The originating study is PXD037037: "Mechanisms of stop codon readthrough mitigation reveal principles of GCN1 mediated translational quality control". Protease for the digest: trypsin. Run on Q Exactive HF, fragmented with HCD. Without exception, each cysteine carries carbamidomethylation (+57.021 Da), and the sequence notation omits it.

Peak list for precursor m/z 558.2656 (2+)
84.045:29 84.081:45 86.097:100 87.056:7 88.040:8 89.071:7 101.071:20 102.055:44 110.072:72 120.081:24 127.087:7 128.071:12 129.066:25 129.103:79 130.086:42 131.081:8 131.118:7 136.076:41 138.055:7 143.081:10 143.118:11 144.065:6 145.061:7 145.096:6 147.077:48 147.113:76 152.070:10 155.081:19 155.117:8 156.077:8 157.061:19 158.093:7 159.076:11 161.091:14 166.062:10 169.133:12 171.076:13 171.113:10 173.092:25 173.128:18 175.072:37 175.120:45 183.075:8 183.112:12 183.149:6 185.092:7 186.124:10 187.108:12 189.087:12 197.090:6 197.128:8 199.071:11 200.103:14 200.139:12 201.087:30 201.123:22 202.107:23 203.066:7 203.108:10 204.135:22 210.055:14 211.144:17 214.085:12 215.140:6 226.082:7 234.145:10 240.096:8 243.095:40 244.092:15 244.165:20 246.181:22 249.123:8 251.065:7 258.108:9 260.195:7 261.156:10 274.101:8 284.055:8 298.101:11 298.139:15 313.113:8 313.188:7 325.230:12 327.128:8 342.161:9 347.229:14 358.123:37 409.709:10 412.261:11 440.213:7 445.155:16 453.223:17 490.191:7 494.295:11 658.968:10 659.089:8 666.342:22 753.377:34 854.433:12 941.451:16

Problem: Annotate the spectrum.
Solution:
147.113,y1
246.181,y2
347.229,y3
494.295,y4
666.342,y6
753.377,y7
854.433,y8
941.451,y9
175.072,b2
129.103,y1-18
130.086,y1-17
157.061,b2-18
244.092,b3-18
147.077,a2
84.081,imm K-17
88.040,imm D
120.081,imm F

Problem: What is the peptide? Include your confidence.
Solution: SSSTSGDFTVK
Estimated confidence: 0.99

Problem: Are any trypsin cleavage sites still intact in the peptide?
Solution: Zero missed sites.

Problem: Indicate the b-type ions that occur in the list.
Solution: b2.